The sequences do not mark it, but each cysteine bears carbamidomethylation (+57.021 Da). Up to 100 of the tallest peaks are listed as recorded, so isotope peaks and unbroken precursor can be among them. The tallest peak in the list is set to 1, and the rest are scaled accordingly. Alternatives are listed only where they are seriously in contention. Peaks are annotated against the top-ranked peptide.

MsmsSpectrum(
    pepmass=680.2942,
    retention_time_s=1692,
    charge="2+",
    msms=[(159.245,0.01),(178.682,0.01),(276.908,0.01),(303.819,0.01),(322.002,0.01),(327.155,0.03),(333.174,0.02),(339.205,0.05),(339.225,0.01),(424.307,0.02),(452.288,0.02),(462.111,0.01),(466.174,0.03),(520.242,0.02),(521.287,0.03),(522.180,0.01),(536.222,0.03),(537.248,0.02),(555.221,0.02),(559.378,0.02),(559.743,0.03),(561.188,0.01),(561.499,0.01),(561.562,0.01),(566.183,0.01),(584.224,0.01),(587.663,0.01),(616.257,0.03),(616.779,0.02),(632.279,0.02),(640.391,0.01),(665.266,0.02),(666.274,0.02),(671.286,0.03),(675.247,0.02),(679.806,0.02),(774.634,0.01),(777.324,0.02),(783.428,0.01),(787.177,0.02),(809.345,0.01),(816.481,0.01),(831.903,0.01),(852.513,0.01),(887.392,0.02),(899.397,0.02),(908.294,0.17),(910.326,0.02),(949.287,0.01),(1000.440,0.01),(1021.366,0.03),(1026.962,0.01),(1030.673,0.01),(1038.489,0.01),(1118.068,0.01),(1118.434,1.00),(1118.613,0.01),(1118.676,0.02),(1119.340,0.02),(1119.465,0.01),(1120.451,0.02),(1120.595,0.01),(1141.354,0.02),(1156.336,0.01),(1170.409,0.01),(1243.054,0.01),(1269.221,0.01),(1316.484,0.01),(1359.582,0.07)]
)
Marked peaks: 536.222 y4, 665.266 y5 +E, 908.294 y6 +Y(ph), 1021.366 y7 +I, 1118.434 y8 +P, 616.257 y9++ +L, 339.205 b4, 452.288 b5 +I, 671.286 prec-H2O++
Putative peptide: AGLPIY(ph)ECNSR (0.99)
Chemical formula: C54H87N16O21PS
Calculated monoisotopic mass: 1358.5690 Da
Error: +3.6 ppm
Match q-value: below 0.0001
Taxon: Homo sapiens

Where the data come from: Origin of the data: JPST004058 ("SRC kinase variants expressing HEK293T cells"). The sample was obtained from Homo sapiens. Sample details: strain: HEK293T; material: cell lysate; extract: TiO2 phosphopeptide enrichment. Proteins were cut into peptides with trypsin.